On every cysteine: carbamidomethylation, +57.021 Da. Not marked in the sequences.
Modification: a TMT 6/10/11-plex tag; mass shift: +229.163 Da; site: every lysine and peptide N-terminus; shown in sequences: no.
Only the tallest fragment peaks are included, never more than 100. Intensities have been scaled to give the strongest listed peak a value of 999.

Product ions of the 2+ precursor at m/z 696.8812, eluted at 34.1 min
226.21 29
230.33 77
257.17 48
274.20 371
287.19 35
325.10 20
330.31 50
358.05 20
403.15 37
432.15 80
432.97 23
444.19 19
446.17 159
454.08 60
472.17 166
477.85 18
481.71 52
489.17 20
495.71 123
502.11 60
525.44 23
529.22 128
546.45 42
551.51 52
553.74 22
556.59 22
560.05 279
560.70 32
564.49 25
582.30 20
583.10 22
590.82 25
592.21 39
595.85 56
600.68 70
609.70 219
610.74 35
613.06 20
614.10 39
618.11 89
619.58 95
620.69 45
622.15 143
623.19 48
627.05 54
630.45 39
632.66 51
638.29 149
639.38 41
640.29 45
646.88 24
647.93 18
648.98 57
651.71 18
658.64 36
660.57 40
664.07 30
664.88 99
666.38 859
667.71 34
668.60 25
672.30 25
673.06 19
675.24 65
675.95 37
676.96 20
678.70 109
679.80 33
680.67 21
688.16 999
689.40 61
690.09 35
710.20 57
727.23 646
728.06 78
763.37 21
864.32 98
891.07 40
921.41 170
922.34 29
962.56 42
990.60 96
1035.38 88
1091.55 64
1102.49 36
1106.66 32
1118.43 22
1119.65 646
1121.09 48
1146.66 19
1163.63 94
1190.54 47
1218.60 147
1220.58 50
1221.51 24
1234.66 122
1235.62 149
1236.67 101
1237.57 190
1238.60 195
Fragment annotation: 274.20 -> y2 | 403.15 -> y3 | 502.11 -> y4 | 630.45 -> y5 | 727.23 -> y6 | 864.32 -> y7 | 921.41 -> y8 | 1035.38 -> y9 | 1106.66 -> y10 | 287.19 -> b1 | 358.05 -> b2 | 472.17 -> b3 | 529.22 -> b4 | 666.38 -> b5 | 763.37 -> b6 | 446.17 -> b7^2+ | 990.60 -> b8 | 495.71 -> b8^2+ | 1119.65 -> b9 | 1218.60 -> b10 | 609.70 -> b10^2+ | 257.17 -> y2-NH3 | 454.08 -> b3-H2O | 1102.49 -> b9-NH3 | 330.31 -> a2 | 444.19 -> a3 | 638.29 -> a5 | 688.16 -> prec-H2O^2+ | 728.06 -> y6 M+1 | 922.34 -> y8 M+1
Top candidate: GANGHPQVEVR (99%)
Mods: only the fixed ones
Molecular formula: C56[13C]4H98N19[15N]O18
Bond coverage: 10 of 10
Source protein: Xanthine dehydrogenase (PAPYR_7178, A0ABQ8UI25)
Location: 289-299
Protein's organism: Paratrimastix pyriformis
Precursor neutral mass: 1391.748 Da
Order not fixed by the main ion series: none

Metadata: Sample source (organism): Paratrimastix pyriformis. Experimental condition: material: cells; tmt channels: differential centrifugation subcellular fractions (LOPIT). The proteins had been digested by trypsin. Spectra were acquired by CID fragmentation; the instrument was Orbitrap Fusion. Fragment m/z values are accurate only to about 0.5.